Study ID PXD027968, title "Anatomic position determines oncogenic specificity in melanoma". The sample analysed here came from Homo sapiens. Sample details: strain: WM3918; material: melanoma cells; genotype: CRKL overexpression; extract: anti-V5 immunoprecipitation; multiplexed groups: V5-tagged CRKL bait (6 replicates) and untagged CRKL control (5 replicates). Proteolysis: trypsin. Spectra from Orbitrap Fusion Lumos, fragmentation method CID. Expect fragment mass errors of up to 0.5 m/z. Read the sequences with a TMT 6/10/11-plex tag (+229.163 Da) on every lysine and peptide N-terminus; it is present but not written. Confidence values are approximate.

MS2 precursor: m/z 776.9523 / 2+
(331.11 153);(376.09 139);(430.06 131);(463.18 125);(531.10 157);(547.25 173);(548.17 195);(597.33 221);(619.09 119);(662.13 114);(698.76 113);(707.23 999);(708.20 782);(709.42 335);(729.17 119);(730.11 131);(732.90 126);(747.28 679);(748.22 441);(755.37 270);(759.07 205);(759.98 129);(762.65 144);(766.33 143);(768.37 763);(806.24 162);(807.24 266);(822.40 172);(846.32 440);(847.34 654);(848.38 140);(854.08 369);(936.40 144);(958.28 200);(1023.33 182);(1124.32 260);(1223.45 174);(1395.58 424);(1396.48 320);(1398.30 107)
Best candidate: TVTSEVPFSK
Conf.: 99%
Alternative assignments: n/a
Chemical formula: C65[13C]8H119N13[15N]2O21; Precursor error: -0.9 ppm; Cleavages seen: 7 of 9; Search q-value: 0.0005; Protein: Large ribosomal subunit protein eL22 (RPL22, P35268); Protein positions: 71-80; Order not shown by the fragments: S4-E5, P7-F8
Peaks accounted for:
| m/z | ion |
|---|---|
| 376.09 | y1+ |
| 463.18 | y2+ |
| 707.23 | y4+ |
| 806.24 | y5+ |
| 331.11 | b1+ |
| 430.06 | b2+ |
| 531.10 | b3+ |
| 747.28 | b5+ |
| 846.32 | b6+ |
| 729.17 | b5-H2O+ |